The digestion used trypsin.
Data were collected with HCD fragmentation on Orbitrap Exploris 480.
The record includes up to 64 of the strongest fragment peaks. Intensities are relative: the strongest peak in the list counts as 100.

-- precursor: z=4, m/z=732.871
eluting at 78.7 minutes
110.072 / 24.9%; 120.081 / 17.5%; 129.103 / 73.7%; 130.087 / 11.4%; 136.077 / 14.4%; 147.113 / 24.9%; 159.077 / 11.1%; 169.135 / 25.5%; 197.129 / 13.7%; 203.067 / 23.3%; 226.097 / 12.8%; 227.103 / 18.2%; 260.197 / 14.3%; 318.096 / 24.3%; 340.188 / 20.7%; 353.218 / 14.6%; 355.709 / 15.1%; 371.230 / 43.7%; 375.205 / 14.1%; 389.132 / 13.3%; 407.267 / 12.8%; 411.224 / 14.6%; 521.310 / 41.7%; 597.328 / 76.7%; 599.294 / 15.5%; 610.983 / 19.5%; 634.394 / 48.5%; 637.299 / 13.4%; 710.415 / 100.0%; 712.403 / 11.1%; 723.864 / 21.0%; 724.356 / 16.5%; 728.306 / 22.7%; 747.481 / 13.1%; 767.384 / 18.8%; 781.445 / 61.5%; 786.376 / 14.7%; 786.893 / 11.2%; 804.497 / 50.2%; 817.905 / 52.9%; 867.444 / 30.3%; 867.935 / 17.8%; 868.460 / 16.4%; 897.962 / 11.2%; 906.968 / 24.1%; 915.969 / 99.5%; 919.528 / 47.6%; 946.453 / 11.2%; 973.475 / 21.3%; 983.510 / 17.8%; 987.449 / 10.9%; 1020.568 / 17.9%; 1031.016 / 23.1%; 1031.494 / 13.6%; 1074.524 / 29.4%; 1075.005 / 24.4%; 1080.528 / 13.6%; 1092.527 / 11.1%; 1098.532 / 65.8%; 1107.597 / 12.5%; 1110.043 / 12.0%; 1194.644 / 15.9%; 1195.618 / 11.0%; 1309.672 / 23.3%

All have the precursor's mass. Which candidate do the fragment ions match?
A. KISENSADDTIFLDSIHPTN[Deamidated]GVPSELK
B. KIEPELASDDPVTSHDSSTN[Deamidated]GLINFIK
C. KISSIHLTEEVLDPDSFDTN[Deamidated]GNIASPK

Option: B; peptide: KIEPELASDDPVTSHDSSTN[Deamidated]GLINFIK.

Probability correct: 0.99
Peak identities:
m/z 110.072: imm(H)
m/z 120.081: imm(F)
m/z 129.103: y1-H2O
m/z 130.087: y1-NH3
m/z 147.113: y1
m/z 159.077: int AS
m/z 169.135: int PV-CO
m/z 197.129: int PV
m/z 203.067: int SD
m/z 227.103: int EP
m/z 260.197: y2
m/z 318.096: int SDD
m/z 340.188: int IEP
m/z 353.218: b3-H2O
m/z 355.709: b6^2
m/z 371.230: b3
m/z 375.205: int INF
m/z 389.132: int ASDD
m/z 407.267: y3
m/z 411.224: int PELA
m/z 521.310: y4
m/z 597.328: b5
m/z 610.983: y17^3
m/z 634.394: y5
m/z 637.299: int PVTSHD
m/z 710.415: b6
m/z 723.864: y13^2
m/z 747.481: y6
m/z 767.384: y14^2
m/z 781.445: b7
m/z 804.497: y7
m/z 817.905: y15^2
m/z 867.444: y16^2
m/z 906.968: y17-H2O^2
m/z 915.969: y17^2
m/z 919.528: y8
m/z 973.475: y18^2
m/z 983.510: b9
m/z 1020.568: y9
m/z 1074.524: y20^2
m/z 1080.528: b10-H2O
m/z 1098.532: b10
m/z 1107.597: y10
m/z 1110.043: y21^2
m/z 1194.644: y11
m/z 1309.672: y12